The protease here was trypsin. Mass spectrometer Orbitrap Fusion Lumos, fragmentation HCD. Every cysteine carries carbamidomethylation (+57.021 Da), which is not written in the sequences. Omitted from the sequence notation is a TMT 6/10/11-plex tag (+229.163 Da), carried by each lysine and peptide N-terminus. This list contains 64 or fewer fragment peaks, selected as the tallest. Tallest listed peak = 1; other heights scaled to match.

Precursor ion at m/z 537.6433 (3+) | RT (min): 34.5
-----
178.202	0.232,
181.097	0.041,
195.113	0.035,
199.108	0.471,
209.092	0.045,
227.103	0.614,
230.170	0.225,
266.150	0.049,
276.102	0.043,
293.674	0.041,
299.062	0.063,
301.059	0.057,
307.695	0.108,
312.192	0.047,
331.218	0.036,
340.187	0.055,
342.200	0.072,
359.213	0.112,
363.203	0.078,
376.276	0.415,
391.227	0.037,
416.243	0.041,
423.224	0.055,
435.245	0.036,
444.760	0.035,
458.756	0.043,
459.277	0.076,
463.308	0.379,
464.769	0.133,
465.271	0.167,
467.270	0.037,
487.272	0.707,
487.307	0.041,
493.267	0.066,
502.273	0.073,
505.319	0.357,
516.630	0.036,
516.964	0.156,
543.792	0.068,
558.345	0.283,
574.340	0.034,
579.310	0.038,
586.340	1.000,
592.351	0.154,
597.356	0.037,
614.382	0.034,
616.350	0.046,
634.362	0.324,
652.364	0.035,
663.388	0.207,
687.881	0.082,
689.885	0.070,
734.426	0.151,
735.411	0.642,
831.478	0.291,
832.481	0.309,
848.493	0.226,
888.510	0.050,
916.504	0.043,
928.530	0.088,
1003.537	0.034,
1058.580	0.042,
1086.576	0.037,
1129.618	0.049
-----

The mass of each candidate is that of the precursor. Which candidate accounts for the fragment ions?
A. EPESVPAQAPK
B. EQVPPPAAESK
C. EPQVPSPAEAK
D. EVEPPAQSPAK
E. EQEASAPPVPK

The answer is B.

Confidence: 99%
Explained peaks:
376.276: y(1)
463.308: y(2)
592.351: y(3)
663.388: y(4)
734.426: y(5)
831.478: y(6)
416.243: y(6)^2
928.530: y(7)
464.769: y(7)^2
359.213: b(1)
487.272: b(2)
586.340: b(3)
574.340: y(3)-H2O
331.218: a(1)
459.277: a(2)
558.345: a(3)
195.113: internal PP
266.150: internal PPA
363.203: internal PPPA
230.170: tag ion
832.481: y(6) iso1